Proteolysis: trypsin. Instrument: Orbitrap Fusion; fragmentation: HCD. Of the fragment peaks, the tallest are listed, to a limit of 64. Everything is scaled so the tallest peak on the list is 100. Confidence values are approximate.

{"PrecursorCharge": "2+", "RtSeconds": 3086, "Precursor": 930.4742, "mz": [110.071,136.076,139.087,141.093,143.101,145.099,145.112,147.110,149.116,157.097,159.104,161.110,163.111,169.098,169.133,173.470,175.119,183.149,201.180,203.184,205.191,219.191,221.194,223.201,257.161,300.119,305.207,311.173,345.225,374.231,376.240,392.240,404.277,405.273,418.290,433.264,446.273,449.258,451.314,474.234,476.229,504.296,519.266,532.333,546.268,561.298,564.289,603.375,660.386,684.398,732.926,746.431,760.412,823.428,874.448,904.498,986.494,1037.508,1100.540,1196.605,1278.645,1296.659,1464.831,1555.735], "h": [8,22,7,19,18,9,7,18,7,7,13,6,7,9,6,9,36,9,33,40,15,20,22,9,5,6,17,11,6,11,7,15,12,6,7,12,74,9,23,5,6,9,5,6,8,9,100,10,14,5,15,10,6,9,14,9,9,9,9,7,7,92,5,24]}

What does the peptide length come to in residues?
Its length is 14 residues.

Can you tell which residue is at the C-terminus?
Arginine (R).

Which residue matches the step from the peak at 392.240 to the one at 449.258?
Subtraction gives 57.018, which matches the residue mass of glycine (G) (57.021).

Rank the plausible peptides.
[iTRAQ8plex]-SGDPVNYYVDTAVR
Match confidence: secure

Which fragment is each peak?
564.289 → b3
1296.659 → y11
446.273 → y4
175.119 → y1
136.076 → imm. Y
392.240 → b1
874.448 → b6
311.173 → int. PVN
1100.540 → y9
449.258 → b2
1037.508 → b7
823.428 → y7
986.494 → y8
561.298 → y5
1278.645 → y11-H2O
345.225 → y3
760.412 → b5
474.234 → int. PVNY
257.161 → y2-NH3

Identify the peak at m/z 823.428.
mz=823.428; ion=y7; description=the last 7 residues (YVDTAVR), charge 1+

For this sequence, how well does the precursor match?
By calculation the m/z is 930.4757, which means an error of -1.6 ppm.

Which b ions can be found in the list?
b1, b2, b3, b5, b6 and b7.